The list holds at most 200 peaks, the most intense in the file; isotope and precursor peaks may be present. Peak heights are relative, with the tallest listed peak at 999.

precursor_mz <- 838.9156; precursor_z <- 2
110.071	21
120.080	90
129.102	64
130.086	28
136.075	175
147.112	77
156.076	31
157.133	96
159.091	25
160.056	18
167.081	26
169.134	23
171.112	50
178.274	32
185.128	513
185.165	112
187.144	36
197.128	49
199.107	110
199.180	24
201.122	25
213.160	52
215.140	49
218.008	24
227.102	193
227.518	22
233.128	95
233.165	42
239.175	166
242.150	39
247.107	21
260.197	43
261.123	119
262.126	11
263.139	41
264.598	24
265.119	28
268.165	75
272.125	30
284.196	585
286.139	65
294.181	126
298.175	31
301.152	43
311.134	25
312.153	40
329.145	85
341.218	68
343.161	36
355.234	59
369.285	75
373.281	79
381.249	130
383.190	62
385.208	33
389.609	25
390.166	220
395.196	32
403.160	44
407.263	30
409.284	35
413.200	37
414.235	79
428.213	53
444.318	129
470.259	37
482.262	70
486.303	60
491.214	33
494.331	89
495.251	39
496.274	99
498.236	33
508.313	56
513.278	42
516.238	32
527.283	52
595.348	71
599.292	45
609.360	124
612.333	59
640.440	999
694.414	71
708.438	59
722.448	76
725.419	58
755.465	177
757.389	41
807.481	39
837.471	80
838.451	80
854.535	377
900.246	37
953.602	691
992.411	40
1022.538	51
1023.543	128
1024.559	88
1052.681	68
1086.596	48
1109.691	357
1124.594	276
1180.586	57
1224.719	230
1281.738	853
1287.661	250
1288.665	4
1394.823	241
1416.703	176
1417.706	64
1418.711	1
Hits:
* YPEYTWDLTTIFK 99%
Chemical formula: C82H113N15O23
Precursor mass error: +2.0 ppm
Bonds covered: 11 of 12
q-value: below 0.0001
Source protein: Oligopeptidase F (SAV1000, A0A0H3JQU5)
Position in protein: 14-26
Observed mass: 1675.817 Da
Matched peaks: 120.080 -> F immonium; 129.102 -> y1-18; 130.086 -> y1-17; 136.075 -> Y immonium; 147.112 -> y1; 159.091 -> W immonium; 233.128 -> a2; 261.123 -> b2; 262.126 -> b2 M+1; 294.181 -> y2; 390.166 -> b3; 407.263 -> y3; 508.313 -> y4; 609.360 -> y5; 722.448 -> y6; 757.389 -> y12^2; 1023.543 -> y8; 1124.594 -> y9; 1287.661 -> y10; 1288.665 -> y10 M+1; 1416.703 -> y11; 1417.706 -> y11 M+1; 1418.711 -> y11 M+2
Probably mixed in: LAVIGNGVVVDPVALLK/2 at m/z 839.02, with 185.128 -> b2; 260.197 -> y2; 284.196 -> b3; 373.281 -> y3; 444.318 -> y4; 640.440 -> y6; 755.465 -> y7; 854.535 -> y8; 953.602 -> y9; 1109.691 -> y11

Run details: This one is from Staphylococcus aureus. The digest was prepared with trypsin. Acquisition instrument: Orbitrap Fusion Lumos.